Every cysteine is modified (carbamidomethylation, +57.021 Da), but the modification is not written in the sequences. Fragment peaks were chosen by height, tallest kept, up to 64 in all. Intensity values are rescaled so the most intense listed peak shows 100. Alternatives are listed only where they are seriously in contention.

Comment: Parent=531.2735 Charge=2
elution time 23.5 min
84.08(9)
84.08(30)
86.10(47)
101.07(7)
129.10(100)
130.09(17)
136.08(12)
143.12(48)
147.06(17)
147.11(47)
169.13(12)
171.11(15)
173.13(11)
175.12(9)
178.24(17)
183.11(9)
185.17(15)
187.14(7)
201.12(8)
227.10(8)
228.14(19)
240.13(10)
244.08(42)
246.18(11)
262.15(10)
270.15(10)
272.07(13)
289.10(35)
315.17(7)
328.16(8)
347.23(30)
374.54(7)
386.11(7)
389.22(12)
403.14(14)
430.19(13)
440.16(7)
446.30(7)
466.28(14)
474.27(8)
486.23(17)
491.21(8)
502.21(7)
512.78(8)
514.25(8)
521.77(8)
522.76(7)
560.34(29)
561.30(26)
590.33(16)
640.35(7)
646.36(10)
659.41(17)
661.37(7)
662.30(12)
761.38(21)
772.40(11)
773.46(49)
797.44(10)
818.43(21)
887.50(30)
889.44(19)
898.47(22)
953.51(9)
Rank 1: [Carbamyl]-MNNVNVTVK - 55%
Precursor neutral mass: 1060.532 Da
Peak annotations: 129.10 y1-H2O, 773.46 y7, 147.11 y1, 289.10 b2, 887.50 y8, 84.08 immonium K-NH3, 347.23 y3, 560.34 y5, 130.09 y1-NH3, 147.06 a1, 659.41 y6, 403.14 b3, 272.07 b2-NH3, 246.18 y2, 328.16 int(NNV), 522.76 precursor-NH3²⁺, 502.21 b4, 315.17 int(NVT), 446.30 y4, 386.11 b3-NH3

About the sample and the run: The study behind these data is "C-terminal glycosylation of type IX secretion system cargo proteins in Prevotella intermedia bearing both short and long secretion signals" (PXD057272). The origin of the sample is Prevotella intermedia ATCC 25611 = DSM 20706. Conditions of this sample: strain: ATCC 25611; medium: brain-heart infusion and tryptic soy broth with hemin, vitamin K and cysteine; time: 24 h growth. The digesting enzyme was trypsin. MS2 spectra: HCD, acquired on Orbitrap Fusion Lumos.